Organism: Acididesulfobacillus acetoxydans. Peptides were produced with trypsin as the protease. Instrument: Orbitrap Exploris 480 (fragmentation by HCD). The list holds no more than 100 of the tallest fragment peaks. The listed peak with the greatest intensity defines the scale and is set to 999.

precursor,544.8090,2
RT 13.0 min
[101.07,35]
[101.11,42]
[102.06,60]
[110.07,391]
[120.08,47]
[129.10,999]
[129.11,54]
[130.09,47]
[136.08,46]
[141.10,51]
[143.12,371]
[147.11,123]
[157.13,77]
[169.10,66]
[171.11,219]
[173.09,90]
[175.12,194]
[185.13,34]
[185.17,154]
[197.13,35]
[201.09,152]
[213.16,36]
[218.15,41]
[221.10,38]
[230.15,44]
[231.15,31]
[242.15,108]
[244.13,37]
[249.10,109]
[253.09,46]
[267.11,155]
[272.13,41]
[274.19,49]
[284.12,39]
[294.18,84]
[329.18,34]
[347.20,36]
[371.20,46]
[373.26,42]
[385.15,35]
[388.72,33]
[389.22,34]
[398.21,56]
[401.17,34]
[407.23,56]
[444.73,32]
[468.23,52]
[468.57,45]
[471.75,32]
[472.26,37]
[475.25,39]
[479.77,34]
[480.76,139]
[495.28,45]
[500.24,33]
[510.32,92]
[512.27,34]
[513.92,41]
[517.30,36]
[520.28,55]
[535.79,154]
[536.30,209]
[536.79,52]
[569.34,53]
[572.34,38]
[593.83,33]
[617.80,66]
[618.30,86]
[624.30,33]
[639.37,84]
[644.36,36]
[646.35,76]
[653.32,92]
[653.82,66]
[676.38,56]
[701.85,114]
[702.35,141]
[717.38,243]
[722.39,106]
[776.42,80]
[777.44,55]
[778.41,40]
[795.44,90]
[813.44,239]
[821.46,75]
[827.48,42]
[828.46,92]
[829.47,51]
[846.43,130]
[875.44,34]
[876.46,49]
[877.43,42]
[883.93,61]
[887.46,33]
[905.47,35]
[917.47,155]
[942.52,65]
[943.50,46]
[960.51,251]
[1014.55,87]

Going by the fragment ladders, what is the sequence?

The 2+ precursor at m/z 544.8090 corresponds to a neutral mass of 1087.603 Da.

Take water plus a proton (19.018) as the start and read the y series from the C-terminus:
y1 147.11: +128.09 = K
y2 294.18: +147.07 = F
y4 520.28: +226.10 = perhaps E + P (order unknown)
y5 676.38: +156.10 = R
y6 813.44: +137.06 = H
y7 960.51: +147.07 = F
From: last y ion; to: whole peptide (MH+); difference: 128.10 = K

The b-ion series, read from the N-terminus, with a start of 1.007 (one proton):
b? 569.34: +568.33 = a gap that this step does not resolve
b? 795.44: +226.10 = perhaps E + P (order unknown)
Remainder from the last b ion to MH+ minus water: 275.16 = perhaps F + K (order unknown)

That gives KFHR(226.10 Da)FK; these steps do not settle the rest.

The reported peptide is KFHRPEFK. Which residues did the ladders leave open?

226.10 Da is PE, whose residues add up to 226.095.
Total: 1087.593 Da calculated, 1087.603 Da from the precursor.

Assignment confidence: 99%
Peak labels: 147.11 y1+; 294.18 y2+; 520.28 y4+; 676.38 y5+; 813.44 y6+; 407.23 y6++; 960.51 y7+; 480.76 y7++; 569.34 b4+; 795.44 b6+; 398.21 b6++; 471.75 b7++; 129.10 y1-H2O+; 130.09 y1-NH3+; 943.50 y7-NH3+; 777.44 b6-H2O+; 778.41 b6-NH3+; 389.22 b6-H2O++; 101.11 a1+; 535.79 precursor-H2O++; 536.30 precursor-NH3++; 102.06 imm(E); 110.07 imm(H); 120.08 imm(F); 129.11 imm(R); 472.26 b7++ 13C
Likely co-fragmented peptide: TKVLKDHEPEHPAAEEEHEHVVR/5 at m/z 544.08, with 175.12 y1+; 230.15 b2+; 274.19 y2+; 373.26 y3+; 510.32 y4+; 639.37 y5+; 776.42 y6+; 905.47 y7+